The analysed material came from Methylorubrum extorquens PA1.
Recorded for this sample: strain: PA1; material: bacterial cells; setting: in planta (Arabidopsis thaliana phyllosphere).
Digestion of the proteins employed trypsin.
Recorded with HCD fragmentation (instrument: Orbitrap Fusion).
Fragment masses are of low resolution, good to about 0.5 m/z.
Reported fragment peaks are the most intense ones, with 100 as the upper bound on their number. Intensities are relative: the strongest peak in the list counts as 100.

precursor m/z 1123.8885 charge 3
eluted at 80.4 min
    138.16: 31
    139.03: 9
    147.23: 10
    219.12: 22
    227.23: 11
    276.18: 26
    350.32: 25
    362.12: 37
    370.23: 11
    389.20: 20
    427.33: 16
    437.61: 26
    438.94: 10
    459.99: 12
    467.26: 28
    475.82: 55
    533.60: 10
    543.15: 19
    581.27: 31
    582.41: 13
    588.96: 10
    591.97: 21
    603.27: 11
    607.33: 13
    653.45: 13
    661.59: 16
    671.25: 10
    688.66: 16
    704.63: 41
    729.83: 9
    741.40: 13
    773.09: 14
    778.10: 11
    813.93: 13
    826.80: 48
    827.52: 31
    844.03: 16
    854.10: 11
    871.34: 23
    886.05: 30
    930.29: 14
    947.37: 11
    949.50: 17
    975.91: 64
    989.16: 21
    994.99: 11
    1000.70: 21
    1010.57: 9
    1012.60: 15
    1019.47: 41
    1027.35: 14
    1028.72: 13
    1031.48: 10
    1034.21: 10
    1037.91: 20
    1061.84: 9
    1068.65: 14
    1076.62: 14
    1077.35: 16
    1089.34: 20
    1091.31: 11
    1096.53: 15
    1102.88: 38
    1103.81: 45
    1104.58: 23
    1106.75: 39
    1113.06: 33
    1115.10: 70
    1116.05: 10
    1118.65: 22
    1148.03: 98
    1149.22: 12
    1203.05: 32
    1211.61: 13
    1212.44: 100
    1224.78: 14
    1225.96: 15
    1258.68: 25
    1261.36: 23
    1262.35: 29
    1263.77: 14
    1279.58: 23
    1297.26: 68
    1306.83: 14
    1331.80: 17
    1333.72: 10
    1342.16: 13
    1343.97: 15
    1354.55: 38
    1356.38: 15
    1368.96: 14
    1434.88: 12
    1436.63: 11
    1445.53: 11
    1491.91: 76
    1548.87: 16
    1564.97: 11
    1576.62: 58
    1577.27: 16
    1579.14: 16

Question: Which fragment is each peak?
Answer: y8(2+) (427.33) | y9(2+) +P (475.82) | y13(2+) (704.63) | y17(2+) (947.37) | y18(2+) +G (975.91) | y19(2+) +S (1019.47) | y21(2+) +GI (1103.81) | y22(2+) +S (1148.03) | y23(2+) +Q (1211.61) | y24(2+) +V (1261.36) | y26(2+) +DA (1354.55) | y30(2+) (1576.62) | b2 +AM[+15.9949] (219.12) | b3 +G (276.18) | b4 +L (389.20) | b10 (1076.62) | b13 +SGI (1333.72) | b9-H2O (930.29) | b21-H2O(2+) (1096.53) | b26-H2O(2+) (1342.16) | y14(2+) or b7 (778.10)

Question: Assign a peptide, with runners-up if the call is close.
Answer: AM[+15.9949]GLNC[+57.0215]DAVQSGISGLQPFSC[+57.0215]PLPSPRPLGAR
Probability correct: 0.99
Alternative assignments: none close

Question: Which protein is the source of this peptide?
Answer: Uncharacterized protein (TK0001_3328, A0A2N9ARY1), residues 55 to 86.

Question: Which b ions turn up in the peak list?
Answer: b2, b3, b4, b10 and b13.

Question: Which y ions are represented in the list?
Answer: y8, y9, y13, y17, y18, y19, y21, y22, y23, y24, y26 and y30.

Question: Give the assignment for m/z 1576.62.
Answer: Assignment for m/z 1576.62: y30(2+), i.e. the last 30 residues (GLNCDAVQSGISGLQPFSCPLPSPRPLGAR), charge 2+.